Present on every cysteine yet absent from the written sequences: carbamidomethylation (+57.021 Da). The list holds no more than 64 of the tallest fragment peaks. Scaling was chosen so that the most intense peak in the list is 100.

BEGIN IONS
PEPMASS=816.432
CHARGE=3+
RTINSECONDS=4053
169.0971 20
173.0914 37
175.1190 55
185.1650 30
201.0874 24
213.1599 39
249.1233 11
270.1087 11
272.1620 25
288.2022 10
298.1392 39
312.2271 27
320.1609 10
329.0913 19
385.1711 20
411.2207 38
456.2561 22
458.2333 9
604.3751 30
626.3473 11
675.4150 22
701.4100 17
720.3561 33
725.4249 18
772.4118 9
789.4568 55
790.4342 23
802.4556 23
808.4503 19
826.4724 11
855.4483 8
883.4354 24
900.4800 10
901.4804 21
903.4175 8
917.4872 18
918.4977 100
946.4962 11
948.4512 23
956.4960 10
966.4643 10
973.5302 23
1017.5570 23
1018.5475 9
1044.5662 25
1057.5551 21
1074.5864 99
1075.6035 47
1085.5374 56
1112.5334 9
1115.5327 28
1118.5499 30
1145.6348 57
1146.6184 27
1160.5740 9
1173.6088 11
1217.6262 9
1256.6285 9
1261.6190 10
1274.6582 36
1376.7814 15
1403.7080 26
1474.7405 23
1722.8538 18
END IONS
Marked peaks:
- 169.0971: int. PA
- 173.0914: int. AE-CO
- 185.1650: int. LV-CO
- 201.0874: int. AE
- 213.1599: int. LV
- 249.1233: int. TF
- 298.1392: int. PAE
- 320.1609: int. TFA
- 385.1711: int. SPAE
- 411.2207: int. PAEL
- 604.3751: y5
- 626.3473: b6
- 675.4150: y6
- 725.4249: b7
- 789.4568: y7
- 808.4503: b8-H2O
- 826.4724: b8
- 900.4800: y8-H2O
- 901.4804: y8-NH3
- 918.4977: y8
- 956.4960: b9-NH3
- 973.5302: b9
- 1017.5570: y9
- 1044.5662: b10
- 1057.5551: y10-NH3
- 1074.5864: y10
- 1145.6348: y11
- 1173.6088: b11
- 1274.6582: y12
- 1403.7080: y13
- 1474.7405: y14
- 1722.8538: y16
Call: KSPAELVTFAEEAGVENASTLRK (prob. 0.99)
PTMs: none | Molecular formula: C106H175N29O37 | Monoisotopic mass: 2446.2704 Da | Share of listed intensity explained: 59% | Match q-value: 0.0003 | Observed mass: 2446.274 Da

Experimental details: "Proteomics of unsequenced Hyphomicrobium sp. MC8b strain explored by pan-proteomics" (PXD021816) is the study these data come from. Derived from Hyphomicrobium sp. MC8b. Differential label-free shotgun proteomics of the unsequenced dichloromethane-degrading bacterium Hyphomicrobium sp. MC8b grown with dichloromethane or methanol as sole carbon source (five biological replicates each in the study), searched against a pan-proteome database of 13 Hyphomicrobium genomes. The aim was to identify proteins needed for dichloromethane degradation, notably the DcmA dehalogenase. Recorded for this sample: strain: MC8b; material: cells; medium: mineral minimal medium; time: exponential phase; genome: PRJEB40967. Protease: trypsin. The mass spectrometer used for acquisition was Q Exactive HF.